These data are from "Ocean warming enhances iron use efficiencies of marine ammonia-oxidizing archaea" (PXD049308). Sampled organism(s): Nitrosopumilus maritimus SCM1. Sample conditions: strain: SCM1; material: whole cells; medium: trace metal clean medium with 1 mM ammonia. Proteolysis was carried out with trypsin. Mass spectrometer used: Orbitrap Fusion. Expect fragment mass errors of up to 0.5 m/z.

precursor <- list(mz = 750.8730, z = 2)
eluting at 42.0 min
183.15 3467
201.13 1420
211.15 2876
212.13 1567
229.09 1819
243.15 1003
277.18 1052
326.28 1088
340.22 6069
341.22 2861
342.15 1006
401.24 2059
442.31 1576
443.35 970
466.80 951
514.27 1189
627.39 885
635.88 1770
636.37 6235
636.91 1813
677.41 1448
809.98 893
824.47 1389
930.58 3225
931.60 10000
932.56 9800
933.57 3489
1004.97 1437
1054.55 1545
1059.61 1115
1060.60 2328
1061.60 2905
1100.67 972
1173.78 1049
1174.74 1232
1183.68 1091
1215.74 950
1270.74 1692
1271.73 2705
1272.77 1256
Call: GLFETEFYIPER, 0.90
PTMs: none | Molecular formula: C71H101N15O21 | Mass error: +1.2 ppm | Explained intensity: 11% | Cleavages seen: 5 of 11 | Protein's organism: Nitrosopumilus maritimus | Neutral mass: 1499.731 Da
Annotation: y3 401.24 | y4 514.27 | y5 677.41 | y8 1054.55 | y9 1183.68 | b9 1100.67 | y6 or b7 824.47